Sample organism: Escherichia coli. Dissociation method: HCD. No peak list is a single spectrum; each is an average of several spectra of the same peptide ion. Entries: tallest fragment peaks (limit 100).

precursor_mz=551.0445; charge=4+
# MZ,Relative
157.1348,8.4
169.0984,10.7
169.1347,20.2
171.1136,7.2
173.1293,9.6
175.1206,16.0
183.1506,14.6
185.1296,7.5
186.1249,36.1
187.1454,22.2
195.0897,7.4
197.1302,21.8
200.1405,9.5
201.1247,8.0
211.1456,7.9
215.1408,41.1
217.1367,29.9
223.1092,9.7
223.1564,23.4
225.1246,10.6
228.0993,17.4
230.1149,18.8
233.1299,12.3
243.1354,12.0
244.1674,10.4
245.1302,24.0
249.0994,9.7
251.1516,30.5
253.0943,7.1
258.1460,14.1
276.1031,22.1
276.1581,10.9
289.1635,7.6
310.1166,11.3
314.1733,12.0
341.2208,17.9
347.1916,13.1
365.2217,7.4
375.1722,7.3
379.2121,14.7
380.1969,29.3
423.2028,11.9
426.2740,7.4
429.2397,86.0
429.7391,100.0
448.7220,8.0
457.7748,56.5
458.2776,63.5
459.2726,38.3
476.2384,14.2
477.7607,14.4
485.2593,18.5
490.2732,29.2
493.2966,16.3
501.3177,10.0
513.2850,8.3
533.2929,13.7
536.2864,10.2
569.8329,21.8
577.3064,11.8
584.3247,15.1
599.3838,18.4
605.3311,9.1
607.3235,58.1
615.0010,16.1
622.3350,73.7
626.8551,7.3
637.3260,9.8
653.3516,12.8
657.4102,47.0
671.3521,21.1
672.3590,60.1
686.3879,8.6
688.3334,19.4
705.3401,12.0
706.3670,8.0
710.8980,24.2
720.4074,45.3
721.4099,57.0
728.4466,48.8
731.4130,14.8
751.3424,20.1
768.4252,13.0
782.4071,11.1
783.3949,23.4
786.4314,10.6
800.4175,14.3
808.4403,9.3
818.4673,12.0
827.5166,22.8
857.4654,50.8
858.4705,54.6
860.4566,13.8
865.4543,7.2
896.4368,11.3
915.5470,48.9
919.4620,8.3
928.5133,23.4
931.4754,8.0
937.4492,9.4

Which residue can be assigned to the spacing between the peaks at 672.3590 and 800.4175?
It works out to 128.0585, which fits glutamine (Q) (residue mass 128.0586).

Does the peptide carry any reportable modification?
The answer is no.

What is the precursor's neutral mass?
Neutral mass = 4 × (m/z − 1.00728) = 2200.149 Da.

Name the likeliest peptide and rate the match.
GSTLLGHDPANPLKQPVEAEK
How sure: very strong, 99%
Also possible: none close

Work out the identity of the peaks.
228.10: b3-H2O | 258.15: y2-H2O | 276.16: y2 | 347.19: y3 | 476.24: y4 | 569.83: y10²⁺ | 577.31: y16³⁺ | 615.00: y17³⁺ | 626.86: y11²⁺ | 637.33: b13²⁺ | 672.36: y6 | 686.39: y19³⁺ | 710.90: y13²⁺ | 768.43: y14²⁺ | 782.41: y7-H2O | 783.39: y7-NH3 | 800.42: y7 | 865.45: y16²⁺ | 928.51: y8 | 931.48: b10-H2O

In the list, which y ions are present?
y2, y3, y4, y6, y7, y8, y10, y11, y13, y14, y16, y17 and y19.

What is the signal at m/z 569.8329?
At m/z 569.8329: y10²⁺, corresponding to the last 10 residues (PLKQPVEAEK), charge 2+.

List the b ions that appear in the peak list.
b13.